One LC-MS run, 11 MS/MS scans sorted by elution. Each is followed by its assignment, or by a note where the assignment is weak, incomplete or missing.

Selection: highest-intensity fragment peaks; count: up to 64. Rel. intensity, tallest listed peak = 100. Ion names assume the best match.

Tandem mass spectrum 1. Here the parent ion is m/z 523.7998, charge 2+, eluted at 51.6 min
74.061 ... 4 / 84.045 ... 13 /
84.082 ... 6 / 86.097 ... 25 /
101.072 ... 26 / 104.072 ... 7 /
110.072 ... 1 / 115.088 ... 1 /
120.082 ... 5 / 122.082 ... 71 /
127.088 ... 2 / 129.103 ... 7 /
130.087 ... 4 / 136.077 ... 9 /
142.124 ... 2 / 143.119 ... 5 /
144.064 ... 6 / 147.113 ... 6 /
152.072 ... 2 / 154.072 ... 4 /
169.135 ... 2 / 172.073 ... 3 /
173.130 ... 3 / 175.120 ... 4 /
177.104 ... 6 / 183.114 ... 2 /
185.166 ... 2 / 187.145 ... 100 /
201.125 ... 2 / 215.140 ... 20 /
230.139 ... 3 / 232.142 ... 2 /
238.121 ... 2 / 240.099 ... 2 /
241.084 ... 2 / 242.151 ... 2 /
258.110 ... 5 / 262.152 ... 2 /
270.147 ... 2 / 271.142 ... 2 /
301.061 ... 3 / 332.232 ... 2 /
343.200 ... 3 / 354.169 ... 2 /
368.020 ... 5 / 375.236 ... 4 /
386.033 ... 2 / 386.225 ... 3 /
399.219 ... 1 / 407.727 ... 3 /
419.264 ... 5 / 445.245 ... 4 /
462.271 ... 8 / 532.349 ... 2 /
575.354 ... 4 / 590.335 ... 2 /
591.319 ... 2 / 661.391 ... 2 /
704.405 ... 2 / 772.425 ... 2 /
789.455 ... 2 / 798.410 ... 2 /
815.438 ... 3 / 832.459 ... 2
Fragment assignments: {"y1": 147.113, "y3": 375.236, "y4": 462.271, "y5": 575.354, "y6": 704.405, "y7": 832.459, "b2": 215.140, "b3": 343.200, "y1-H2O": 129.103, "y1-NH3": 130.087, "y4-NH3": 445.245, "y7-NH3": 815.438, "y7-H2O++": 407.727, "a1": 74.061, "a2": 187.145, "int LS-CO": 173.130, "int LS-H2O": 183.114, "int LS": 201.125, "int QE-H2O": 240.099, "int LQ": 242.151, "int QE": 258.110, "imm. E-H2O": 84.045, "imm. K-NH3": 84.082, "imm. L/I": 86.097, "imm. Q": 101.072}
Rank 1: TLQELSGK[Carbamyl]K, probable, 85%
PTMs: carbamylation on K8
Calculated mass: 1045.5768 Da
Precursor mass error: +7.9 ppm
Share of listed intensity explained: 59%
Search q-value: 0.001
Measured neutral mass: 1045.585 Da

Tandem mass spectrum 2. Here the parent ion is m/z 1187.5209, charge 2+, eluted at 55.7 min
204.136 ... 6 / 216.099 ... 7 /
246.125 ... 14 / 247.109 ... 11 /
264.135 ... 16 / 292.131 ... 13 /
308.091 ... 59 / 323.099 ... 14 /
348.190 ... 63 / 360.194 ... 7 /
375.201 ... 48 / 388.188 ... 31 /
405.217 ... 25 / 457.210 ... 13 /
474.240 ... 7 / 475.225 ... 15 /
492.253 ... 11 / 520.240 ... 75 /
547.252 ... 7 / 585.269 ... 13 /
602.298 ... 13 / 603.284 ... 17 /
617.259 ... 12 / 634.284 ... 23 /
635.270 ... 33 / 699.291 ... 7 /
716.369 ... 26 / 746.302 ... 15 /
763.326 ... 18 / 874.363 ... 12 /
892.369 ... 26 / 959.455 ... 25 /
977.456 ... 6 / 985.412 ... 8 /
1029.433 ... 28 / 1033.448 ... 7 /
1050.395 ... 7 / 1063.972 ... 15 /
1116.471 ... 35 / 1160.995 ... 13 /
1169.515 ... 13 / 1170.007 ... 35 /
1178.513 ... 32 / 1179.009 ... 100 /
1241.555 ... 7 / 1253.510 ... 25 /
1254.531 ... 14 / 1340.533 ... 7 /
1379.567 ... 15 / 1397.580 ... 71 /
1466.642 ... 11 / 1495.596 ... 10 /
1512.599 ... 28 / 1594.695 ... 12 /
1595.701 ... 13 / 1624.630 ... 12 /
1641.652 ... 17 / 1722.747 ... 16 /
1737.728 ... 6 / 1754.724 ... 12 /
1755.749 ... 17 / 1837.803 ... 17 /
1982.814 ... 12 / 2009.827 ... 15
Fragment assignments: {"y2": 204.136, "y4": 375.201, "y6": 547.252, "y7": 634.284, "y8": 763.326, "y9": 892.369, "y10": 1029.433, "y11": 1116.471, "y12": 1253.510, "y13": 1340.533, "y14": 1397.580, "y14++": 699.291, "y15": 1512.599, "y16": 1641.652, "y17": 1754.724, "y19++": 985.412, "b2": 292.131, "b3": 405.217, "b4": 492.253, "b8": 977.456, "y7-NH3": 617.259, "y8-NH3": 746.302, "y9-H2O": 874.363, "y14-H2O": 1379.567, "y15-NH3": 1495.596, "y16-NH3": 1624.630, "y17-NH3": 1737.728, "y20-NH3++": 1033.448, "b3-NH3": 388.188, "b4-H2O": 474.240, "b4-NH3": 475.225, "b5-H2O": 602.298, "b5-NH3": 603.284, "b6-NH3": 716.369, "b8-H2O": 959.455, "b11-NH3": 1241.555, "b14-NH3": 1594.695, "b15-H2O": 1722.747, "b18-NH3": 1982.814, "a2": 264.135, "precursor-H2O++": 1178.513, "precursor-NH3++": 1179.009, "int SQ": 216.099, "b14-NH3 iso1": 1595.701}
Rank 1: QYLSQLEDGSHSHEESGDGNGK, secure, 99%
PTMs: none
Calculated mass: 2373.0105 Da
Precursor mass error: +7.0 ppm
Share of listed intensity explained: 65%
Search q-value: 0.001
Measured neutral mass: 2373.027 Da
Cleavage: one end was not made by the enzyme

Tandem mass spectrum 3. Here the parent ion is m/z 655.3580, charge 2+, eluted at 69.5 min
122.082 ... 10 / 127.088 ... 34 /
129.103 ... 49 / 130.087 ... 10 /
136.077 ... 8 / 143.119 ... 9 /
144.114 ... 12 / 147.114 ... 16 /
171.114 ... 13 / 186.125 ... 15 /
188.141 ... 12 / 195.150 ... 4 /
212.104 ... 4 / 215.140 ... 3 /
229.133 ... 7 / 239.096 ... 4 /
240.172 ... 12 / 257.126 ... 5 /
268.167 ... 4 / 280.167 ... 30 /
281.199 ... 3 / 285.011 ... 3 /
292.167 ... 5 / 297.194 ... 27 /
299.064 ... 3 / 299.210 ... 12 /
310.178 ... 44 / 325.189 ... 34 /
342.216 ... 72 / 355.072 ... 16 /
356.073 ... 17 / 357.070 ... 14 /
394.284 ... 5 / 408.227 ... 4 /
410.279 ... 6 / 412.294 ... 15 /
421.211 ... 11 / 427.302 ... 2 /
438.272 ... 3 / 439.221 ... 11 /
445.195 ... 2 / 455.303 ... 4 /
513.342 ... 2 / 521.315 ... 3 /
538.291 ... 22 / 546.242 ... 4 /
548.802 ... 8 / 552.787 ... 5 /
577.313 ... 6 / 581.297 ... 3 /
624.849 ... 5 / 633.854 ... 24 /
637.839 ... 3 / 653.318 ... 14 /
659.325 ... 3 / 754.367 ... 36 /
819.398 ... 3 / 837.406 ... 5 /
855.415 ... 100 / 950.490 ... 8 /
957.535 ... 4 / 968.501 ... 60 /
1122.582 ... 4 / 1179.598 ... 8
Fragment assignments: {"y1": 147.114, "y2": 310.178, "y3": 439.221, "y4": 538.291, "y5": 653.318, "y6": 754.367, "y7": 855.415, "y8": 968.501, "b2": 171.114, "b3": 342.216, "b4": 455.303, "y1-H2O": 129.103, "y1-NH3": 130.087, "y2-H2O": 292.167, "y3-H2O": 421.211, "y7-H2O": 837.406, "y8-H2O": 950.490, "y9-NH3": 1122.582, "y10-NH3": 1179.598, "b3-NH3": 325.189, "b4-NH3": 438.272, "a2": 143.119, "a4": 427.302, "int LT": 215.140, "int GK[Carbamyl]": 229.133, "int TDVE": 445.195, "imm. Y": 136.077}
Rank 1: LGK[Carbamyl]LTTDVEYK, favoured, 80% or [Carbamyl]-LGKLTTDVEYK, outside chance, 10%
Localization is not certain.
Measured neutral mass: 1308.701 Da

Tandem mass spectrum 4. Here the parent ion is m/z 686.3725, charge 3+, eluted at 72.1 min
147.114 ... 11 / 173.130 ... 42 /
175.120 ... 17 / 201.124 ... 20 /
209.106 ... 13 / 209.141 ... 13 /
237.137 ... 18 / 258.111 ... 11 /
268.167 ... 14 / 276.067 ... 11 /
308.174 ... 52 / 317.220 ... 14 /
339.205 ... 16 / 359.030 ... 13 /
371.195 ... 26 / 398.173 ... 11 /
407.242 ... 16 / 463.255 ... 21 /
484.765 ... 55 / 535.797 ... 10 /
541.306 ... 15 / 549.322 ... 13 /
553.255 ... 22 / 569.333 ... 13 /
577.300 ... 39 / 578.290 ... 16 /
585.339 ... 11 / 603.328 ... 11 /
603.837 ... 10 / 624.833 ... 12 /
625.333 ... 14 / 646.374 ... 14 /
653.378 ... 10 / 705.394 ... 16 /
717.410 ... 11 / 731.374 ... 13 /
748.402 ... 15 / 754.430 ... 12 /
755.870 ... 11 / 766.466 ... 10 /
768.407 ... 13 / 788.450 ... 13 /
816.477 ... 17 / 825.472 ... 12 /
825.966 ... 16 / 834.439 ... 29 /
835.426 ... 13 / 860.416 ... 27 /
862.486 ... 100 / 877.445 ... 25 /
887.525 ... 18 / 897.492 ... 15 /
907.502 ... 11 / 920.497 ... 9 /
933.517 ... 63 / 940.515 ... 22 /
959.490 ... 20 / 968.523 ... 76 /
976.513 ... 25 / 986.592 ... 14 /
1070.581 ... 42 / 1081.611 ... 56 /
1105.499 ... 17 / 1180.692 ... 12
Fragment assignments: {"y1": 147.114, "y5": 463.255, "y6": 577.300, "y7": 748.402, "y8": 877.445, "y9": 976.513, "b2": 201.124, "b5": 585.339, "b8": 897.492, "b9": 968.523, "b9++": 484.765, "b10": 1081.611, "b10++": 541.306, "y7-NH3": 731.374, "y8-NH3": 860.416, "y9-NH3": 959.490, "y16-H2O++": 862.486, "y17-NH3++": 920.497, "a2": 173.130}
Rank 1: SLDLRPTNALVEK[Carbamyl]NGGTTK, probable, 90%
PTMs: carbamylation on K13
Calculated mass: 2056.0913 Da
Precursor mass error: +2.1 ppm
Share of listed intensity explained: 44%
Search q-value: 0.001
Measured neutral mass: 2056.096 Da

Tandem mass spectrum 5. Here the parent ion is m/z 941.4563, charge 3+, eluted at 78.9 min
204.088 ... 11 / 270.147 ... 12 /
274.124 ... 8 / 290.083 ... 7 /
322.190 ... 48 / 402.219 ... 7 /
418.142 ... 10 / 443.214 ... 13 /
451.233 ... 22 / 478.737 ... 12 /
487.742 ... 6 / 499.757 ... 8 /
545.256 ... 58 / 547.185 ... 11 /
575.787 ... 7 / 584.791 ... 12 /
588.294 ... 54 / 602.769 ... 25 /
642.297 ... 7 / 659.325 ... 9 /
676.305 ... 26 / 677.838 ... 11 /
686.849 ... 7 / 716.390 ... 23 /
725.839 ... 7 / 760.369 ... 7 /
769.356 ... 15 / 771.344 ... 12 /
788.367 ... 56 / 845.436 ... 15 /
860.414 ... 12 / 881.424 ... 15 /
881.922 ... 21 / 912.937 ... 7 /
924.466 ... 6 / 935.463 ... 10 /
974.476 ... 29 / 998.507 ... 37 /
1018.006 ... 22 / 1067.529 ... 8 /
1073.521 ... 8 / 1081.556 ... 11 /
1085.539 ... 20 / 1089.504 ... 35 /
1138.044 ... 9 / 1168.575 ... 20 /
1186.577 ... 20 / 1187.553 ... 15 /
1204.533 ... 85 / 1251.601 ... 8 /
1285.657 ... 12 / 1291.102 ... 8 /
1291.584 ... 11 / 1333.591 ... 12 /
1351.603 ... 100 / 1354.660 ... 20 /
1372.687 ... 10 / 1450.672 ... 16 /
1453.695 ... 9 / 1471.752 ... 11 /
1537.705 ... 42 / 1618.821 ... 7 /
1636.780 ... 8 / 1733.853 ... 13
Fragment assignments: {"y2": 322.190, "y3": 451.233, "y4": 588.294, "y5": 716.390, "y6": 845.436, "y7": 974.476, "y7++": 487.742, "y8": 1089.504, "y8++": 545.256, "y9": 1204.533, "y9++": 602.769, "y10": 1351.603, "y10++": 676.305, "y11": 1450.672, "y11++": 725.839, "y12": 1537.705, "y12++": 769.356, "y13": 1636.780, "y15++": 912.937, "y17++": 1018.006, "b3": 402.219, "b5": 659.325, "b6": 788.367, "b7++": 443.214, "b8": 998.507, "b8++": 499.757, "b9": 1085.539, "b10": 1186.577, "b11": 1285.657, "b12": 1372.687, "b12++": 686.849, "b13": 1471.752, "b14": 1618.821, "b15": 1733.853, "y7-H2O++": 478.737, "y10-H2O": 1333.591, "y14-H2O++": 860.414, "y18-H2O++": 1073.521, "y19-NH3++": 1138.044, "b5-NH3": 642.297, "b6-NH3": 771.344, "b9-H2O": 1067.529, "b10-H2O": 1168.575, "b10-H2O++": 584.791, "b12-H2O++": 677.838, "a6": 760.369, "int LC[Carbamidomethyl]": 274.124, "int C[Carbamidomethyl]E": 290.083, "int C[Carbamidomethyl]EQ": 418.142, "int C[Carbamidomethyl]EQE": 547.185}
Rank 1: KLC[Carbamidomethyl]EQEPLSTVSVFN[Deamidated]DEEKHEFR, secure, 99%
PTMs: carbamidomethylation on C3 and deamidation on N15
Calculated mass: 2821.3229 Da
Precursor mass error: +8.6 ppm
Share of listed intensity explained: 86%
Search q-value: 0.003
Measured neutral mass: 2821.347 Da

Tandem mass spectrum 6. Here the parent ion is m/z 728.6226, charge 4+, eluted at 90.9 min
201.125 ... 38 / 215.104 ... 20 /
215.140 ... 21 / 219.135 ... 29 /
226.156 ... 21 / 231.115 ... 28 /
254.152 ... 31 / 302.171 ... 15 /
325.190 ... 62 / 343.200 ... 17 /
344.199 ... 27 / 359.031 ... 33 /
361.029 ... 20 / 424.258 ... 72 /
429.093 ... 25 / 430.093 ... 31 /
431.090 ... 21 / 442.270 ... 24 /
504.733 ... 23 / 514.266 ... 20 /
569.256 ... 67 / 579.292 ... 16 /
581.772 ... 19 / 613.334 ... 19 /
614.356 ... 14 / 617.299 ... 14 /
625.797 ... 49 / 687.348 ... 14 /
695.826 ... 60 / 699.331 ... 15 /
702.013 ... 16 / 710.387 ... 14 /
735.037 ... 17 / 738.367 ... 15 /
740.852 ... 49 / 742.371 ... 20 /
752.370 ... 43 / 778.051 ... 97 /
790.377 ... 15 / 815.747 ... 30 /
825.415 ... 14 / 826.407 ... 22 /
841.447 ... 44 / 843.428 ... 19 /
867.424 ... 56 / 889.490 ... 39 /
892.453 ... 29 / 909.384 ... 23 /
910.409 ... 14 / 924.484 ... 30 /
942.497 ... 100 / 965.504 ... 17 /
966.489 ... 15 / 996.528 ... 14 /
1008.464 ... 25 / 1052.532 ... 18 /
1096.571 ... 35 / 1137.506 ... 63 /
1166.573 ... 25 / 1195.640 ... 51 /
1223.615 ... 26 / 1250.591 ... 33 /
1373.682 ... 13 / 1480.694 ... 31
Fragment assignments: {"y2": 219.135, "b2": 215.104, "b5": 514.266, "b6": 613.334, "b8": 841.447, "b9": 942.497, "b11": 1096.571, "b12": 1195.640, "b20+++": 702.013, "b21+++": 735.037, "b22++": 1166.573, "b22+++": 778.051, "b23+++": 815.747, "y2-H2O": 201.125, "y3-H2O": 302.171, "b9-H2O": 924.484, "int PGV": 254.152, "int KVD": 343.200}
Rank 1: VDGNKVDLTPGVPYSHTAHDVELFTVT, probable, 90%
PTMs: none
Calculated mass: 2910.4400 Da
Precursor mass error: +7.3 ppm
Share of listed intensity explained: 33%
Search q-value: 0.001
Measured neutral mass: 2910.461 Da
Cleavage: one end was not made by the enzyme

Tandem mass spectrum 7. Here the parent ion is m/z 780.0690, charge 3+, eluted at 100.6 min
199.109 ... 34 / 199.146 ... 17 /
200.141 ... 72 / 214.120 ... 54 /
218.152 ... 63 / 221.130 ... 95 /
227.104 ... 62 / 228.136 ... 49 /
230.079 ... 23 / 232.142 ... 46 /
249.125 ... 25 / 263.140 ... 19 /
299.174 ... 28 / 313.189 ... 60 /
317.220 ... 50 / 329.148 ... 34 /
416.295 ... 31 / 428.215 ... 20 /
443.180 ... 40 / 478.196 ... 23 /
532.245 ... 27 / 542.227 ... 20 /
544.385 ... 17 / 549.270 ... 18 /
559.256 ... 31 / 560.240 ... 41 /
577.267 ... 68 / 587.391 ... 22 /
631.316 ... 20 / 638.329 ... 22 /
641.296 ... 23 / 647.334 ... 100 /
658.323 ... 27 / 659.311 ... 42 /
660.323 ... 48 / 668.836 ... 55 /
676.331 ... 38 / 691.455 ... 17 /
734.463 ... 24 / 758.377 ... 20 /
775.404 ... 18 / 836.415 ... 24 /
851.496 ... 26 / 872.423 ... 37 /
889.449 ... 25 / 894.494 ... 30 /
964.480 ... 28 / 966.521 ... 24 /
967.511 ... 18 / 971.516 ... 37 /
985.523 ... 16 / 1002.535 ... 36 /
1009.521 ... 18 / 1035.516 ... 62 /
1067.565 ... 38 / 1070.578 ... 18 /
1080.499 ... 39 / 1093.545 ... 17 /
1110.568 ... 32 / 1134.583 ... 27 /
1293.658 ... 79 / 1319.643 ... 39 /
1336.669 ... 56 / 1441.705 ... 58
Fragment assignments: {"y2": 218.152, "y3": 317.220, "y5": 587.391, "y6": 734.463, "y7": 894.494, "y8": 1009.521, "y9": 1110.568, "y11": 1336.669, "y11++": 668.836, "b2": 249.125, "b4": 478.196, "b5": 577.267, "b6": 676.331, "b7": 775.404, "b8": 889.449, "b9": 1002.535, "y2-H2O": 200.141, "y9-NH3": 1093.545, "y11-NH3": 1319.643, "y11-NH3++": 660.323, "b5-H2O": 559.256, "b5-NH3": 560.240, "b6-H2O": 658.323, "b6-NH3": 659.311, "b7-NH3": 758.377, "b8-NH3": 872.423, "a2": 221.130, "a5": 549.270, "int PE-CO": 199.109, "int VV": 199.146, "int NV": 214.120, "int PE": 227.104, "int NL": 228.136, "int DN": 230.079, "int NVV": 313.189, "int DNV": 329.148, "int DNVV": 428.215, "int PETD": 443.180}
Rank 1: TFDNVVVNLPETDC[Carbamidomethyl]FK[Carbamyl]VVAK, probable, 90%
PTMs: carbamidomethylation on C14 and carbamylation on K16
Calculated mass: 2337.1675 Da
Precursor mass error: +7.6 ppm
Share of listed intensity explained: 63%
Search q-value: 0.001
Measured neutral mass: 2337.185 Da

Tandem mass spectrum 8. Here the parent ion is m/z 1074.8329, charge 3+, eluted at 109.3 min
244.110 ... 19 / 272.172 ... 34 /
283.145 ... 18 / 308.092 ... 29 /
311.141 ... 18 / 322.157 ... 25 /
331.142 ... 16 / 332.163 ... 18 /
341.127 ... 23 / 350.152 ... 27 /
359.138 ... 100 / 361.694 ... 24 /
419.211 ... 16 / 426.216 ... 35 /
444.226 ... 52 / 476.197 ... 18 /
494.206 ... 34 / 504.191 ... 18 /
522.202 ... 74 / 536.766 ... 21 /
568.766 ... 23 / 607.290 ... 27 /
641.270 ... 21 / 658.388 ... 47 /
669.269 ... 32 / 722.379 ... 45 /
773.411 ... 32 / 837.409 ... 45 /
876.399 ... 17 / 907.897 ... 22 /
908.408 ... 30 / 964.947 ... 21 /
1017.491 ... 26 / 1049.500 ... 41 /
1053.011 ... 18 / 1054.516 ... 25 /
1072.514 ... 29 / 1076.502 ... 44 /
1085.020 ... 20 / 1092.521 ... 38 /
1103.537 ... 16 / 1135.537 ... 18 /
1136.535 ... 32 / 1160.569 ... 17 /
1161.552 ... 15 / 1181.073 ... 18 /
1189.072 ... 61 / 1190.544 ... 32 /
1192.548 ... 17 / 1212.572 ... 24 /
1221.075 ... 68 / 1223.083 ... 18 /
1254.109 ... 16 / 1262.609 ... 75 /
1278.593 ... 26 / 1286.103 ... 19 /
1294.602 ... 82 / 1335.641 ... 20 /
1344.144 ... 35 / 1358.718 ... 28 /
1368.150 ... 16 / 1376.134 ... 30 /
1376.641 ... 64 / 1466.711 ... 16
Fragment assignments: {"y2": 272.172, "y5": 722.379, "y5++": 361.694, "y6": 837.409, "y6++": 419.211, "y9": 1136.535, "y9++": 568.766, "y15++": 907.897, "y18++": 1049.500, "y19++": 1085.020, "y20++": 1135.537, "y21++": 1192.548, "y22++": 1221.075, "y23++": 1294.602, "y24++": 1376.134, "y5-CH4SO": 658.388, "y6-CH4SO": 773.411, "y9-CH4SO++": 536.766, "y18-CH4SO++": 1017.491, "y19-CH4SO++": 1053.011, "y19-NH3++": 1076.502, "y20-CH4SO++": 1103.537, "y22-CH4SO++": 1189.072, "y22-NH3++": 1212.572, "y23-CH4SO++": 1262.609, "y23-NH3++": 1286.103, "y24-CH4SO++": 1344.144, "b12-NH3": 1278.593, "int N[Deamidated]GW": 359.138, "int N[Deamidated]GWY": 522.202, "y24++ iso1": 1376.641}
Rank 1: IN[Deamidated]GWYFGNTAGLLGTYNNEPSDDFM[Oxidation]RPR, probable, 85%
PTMs: deamidation on N2 and oxidation on M25
Calculated mass: 3221.4513 Da
Precursor mass error: +7.9 ppm
Share of listed intensity explained: 60%
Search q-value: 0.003
Measured neutral mass: 3221.477 Da

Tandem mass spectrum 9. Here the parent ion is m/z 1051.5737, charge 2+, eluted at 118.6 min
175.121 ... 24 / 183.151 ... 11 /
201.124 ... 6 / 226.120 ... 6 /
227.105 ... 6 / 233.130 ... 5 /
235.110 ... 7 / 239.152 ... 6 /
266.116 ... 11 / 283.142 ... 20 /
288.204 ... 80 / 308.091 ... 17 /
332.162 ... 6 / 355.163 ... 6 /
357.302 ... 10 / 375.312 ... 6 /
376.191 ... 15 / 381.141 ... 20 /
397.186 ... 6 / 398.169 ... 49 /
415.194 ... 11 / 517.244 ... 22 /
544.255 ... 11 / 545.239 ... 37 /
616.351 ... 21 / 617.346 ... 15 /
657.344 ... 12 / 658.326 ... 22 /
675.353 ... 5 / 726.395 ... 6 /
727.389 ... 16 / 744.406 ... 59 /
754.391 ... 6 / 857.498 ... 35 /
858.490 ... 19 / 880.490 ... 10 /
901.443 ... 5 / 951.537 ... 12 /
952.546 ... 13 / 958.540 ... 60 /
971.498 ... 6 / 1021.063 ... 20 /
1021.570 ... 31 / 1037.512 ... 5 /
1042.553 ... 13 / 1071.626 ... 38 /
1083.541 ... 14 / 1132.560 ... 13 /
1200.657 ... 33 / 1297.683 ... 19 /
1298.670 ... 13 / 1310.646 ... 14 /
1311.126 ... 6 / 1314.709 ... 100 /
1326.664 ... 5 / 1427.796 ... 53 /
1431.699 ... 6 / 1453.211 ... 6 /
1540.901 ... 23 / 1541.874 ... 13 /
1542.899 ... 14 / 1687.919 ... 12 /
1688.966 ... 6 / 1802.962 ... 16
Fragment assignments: {"y1": 175.121, "y2": 288.204, "y5": 616.351, "y6": 744.406, "y7": 857.498, "y8": 958.540, "y9": 1071.626, "y10": 1200.657, "y11": 1314.709, "y12": 1427.796, "y13": 1540.901, "y15": 1802.962, "b3": 415.194, "b5": 675.353, "y6-H2O": 726.395, "y6-NH3": 727.389, "y11-NH3": 1297.683, "b2-NH3": 283.142, "b3-H2O": 397.186, "b3-NH3": 398.169, "b4-H2O": 544.255, "b4-NH3": 545.239, "b5-H2O": 657.344, "b5-NH3": 658.326, "precursor-H2O++": 1042.553, "int DFL": 376.191}
Rank 1: QK[Carbamyl]DFLINELTIQVNDLR, probable, 90%
PTMs: carbamylation on K2
Calculated mass: 2101.1168 Da
Precursor mass error: +7.6 ppm
Share of listed intensity explained: 66%
Measured neutral mass: 2101.133 Da

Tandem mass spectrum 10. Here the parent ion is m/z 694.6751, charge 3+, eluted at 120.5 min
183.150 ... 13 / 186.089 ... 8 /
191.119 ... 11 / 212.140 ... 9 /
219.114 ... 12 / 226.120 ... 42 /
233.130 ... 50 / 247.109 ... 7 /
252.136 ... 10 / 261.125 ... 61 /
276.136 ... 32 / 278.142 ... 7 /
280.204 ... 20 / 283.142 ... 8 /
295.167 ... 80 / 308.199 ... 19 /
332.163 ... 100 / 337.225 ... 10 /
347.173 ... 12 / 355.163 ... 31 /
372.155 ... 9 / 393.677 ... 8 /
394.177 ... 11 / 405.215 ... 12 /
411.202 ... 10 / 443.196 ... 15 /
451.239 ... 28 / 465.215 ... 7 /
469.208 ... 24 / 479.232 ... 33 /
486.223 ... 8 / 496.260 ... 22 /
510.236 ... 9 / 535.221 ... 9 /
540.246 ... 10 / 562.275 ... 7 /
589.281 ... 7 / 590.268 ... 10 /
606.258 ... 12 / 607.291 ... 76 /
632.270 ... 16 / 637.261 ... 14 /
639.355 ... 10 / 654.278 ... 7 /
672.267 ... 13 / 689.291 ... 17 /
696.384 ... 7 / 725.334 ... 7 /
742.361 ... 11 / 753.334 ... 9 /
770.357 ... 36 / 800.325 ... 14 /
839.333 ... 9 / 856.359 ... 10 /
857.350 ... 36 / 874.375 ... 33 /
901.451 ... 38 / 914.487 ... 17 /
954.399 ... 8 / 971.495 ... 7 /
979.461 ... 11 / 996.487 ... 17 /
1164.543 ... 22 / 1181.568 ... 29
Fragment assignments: {"y2": 295.167, "y7": 901.451, "b3": 186.089, "b4": 283.142, "b5": 411.202, "b6": 540.246, "b9": 874.375, "b12": 1181.568, "y3-H2O": 405.215, "b5-NH3": 394.177, "b7-NH3": 637.261, "b8-NH3": 800.325, "b9-H2O": 856.359, "b9-NH3": 857.350, "b10-NH3": 954.399, "b12-NH3": 1164.543, "int GAP": 226.120, "int GPP": 252.136, "int PPI": 308.199, "int PYA": 332.163, "int AFQ": 347.173, "int PQE": 355.163, "int QEN": 372.155, "int PQEN": 469.208, "int PYAF": 479.232, "int YAFQ": 510.236, "int QENY": 535.221, "int PYAFQ": 607.291, "int PQENY": 632.270, "int PPIPYA": 639.355, "int PQENYG": 689.291, "int PYAFQY": 770.357}
Rank 1: GGAPQENYGPPIPYAFQYL, probable, 90%
PTMs: none
Calculated mass: 2080.9894 Da
Precursor mass error: +6.7 ppm
Share of listed intensity explained: 63%
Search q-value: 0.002
Measured neutral mass: 2081.003 Da
Cleavage: one end was not made by the enzyme

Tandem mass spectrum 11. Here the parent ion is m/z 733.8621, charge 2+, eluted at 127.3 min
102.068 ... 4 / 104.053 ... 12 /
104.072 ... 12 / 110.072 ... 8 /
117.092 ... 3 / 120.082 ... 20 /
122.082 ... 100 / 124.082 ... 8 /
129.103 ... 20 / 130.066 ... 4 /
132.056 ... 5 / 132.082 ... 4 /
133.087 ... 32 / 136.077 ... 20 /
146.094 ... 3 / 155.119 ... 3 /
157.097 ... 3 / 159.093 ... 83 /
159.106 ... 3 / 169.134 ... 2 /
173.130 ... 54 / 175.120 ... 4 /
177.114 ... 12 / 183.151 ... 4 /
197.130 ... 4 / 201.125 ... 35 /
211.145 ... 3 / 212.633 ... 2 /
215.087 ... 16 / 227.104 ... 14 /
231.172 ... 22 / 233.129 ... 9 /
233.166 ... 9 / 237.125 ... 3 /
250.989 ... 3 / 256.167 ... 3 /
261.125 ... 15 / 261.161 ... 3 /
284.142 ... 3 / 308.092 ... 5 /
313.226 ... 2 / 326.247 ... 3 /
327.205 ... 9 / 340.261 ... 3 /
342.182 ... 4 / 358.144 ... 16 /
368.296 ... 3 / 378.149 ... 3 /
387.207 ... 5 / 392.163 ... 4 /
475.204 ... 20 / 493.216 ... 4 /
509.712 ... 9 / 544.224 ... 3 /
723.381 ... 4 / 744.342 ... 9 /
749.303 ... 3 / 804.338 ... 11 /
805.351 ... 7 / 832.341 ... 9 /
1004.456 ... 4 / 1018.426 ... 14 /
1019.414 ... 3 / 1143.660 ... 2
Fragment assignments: {"y2": 231.172, "y6": 723.381, "b2": 201.125, "b3": 387.207, "b6": 744.342, "b8": 1004.456, "a2": 173.130, "int PEM": 358.144, "int MPY": 392.163, "int PYMT": 493.216, "int WPEM": 544.224, "int PEMPYM": 749.303, "imm. M": 104.053, "imm. Y": 136.077, "imm. W": 159.093}
Rank 1: TVWPEMPYMTVL, uncertain, 55%
Measured neutral mass: 1465.710 Da

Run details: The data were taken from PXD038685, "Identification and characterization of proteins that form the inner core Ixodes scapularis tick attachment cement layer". The study covers Ixodes scapularis and Oryctolagus cuniculus. Laser-captured cement from skin cryosections extracted in urea buffer, reduced (TCEP), alkylated (iodoacetamide), trypsin-digested in solution; nanoflow reversed-phase C18 LC-MS/MS on Easy NanoLC II with Q Exactive, searched against tick and rabbit proteins. The sample: extract: urea protein extract, trypsin digest. Proteolysis was carried out with trypsin. Data were collected on Q Exactive HF.